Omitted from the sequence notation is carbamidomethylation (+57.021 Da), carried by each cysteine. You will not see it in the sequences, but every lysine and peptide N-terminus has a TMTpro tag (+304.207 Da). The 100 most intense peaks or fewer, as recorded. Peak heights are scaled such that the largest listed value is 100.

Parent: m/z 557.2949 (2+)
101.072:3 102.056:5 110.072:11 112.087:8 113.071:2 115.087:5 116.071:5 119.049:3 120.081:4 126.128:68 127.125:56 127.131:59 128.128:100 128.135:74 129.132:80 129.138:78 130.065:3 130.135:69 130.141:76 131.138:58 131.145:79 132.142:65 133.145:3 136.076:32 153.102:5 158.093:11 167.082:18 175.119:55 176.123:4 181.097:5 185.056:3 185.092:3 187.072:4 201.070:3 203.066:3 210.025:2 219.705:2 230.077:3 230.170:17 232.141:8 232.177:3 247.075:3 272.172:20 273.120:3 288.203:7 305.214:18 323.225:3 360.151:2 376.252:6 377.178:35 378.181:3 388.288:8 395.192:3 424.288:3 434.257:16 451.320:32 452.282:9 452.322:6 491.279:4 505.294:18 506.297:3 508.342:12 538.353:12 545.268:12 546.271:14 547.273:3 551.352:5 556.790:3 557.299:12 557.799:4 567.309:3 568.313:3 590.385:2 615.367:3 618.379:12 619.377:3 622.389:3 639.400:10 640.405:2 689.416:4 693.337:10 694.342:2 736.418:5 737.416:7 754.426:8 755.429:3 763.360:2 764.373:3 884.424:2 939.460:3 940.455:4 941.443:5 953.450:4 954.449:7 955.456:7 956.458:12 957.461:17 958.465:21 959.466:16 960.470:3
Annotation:
immonium R-NH3: 112.087
immonium F: 120.081
reporter ion: 126.128
reporter ion: 127.125
reporter ion: 127.131
reporter ion: 128.128
reporter ion: 128.135
reporter ion: 129.132
reporter ion: 129.138
reporter ion: 130.135
reporter ion: 130.141
reporter ion: 131.138
reporter ion: 131.145
reporter ion: 132.142
reporter ion: 133.145
y1-NH3: 158.093
y1: 175.119
y1 isotope: 176.123
y2-NH3: 273.120
cleaved tag: 305.214
y3-NH3: 360.151
y3: 377.178
y3 isotope: 378.181
a1: 424.288
b1: 452.282
b2: 551.352
parent++: 557.299
parent++ isotope: 557.799
b3: 622.389
b4: 737.416
Ranking:
1) FVADSDR | very strong, 99%
Modified residues: only the fixed ones
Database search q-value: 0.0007

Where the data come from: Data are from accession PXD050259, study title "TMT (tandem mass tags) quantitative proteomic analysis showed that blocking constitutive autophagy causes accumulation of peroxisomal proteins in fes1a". The sample was obtained from Arabidopsis thaliana. Sample conditions: material: seedlings; medium: MS solid medium. Peptides were produced with trypsin as the protease. Mass spectrometer Q Exactive HF, fragmentation HCD.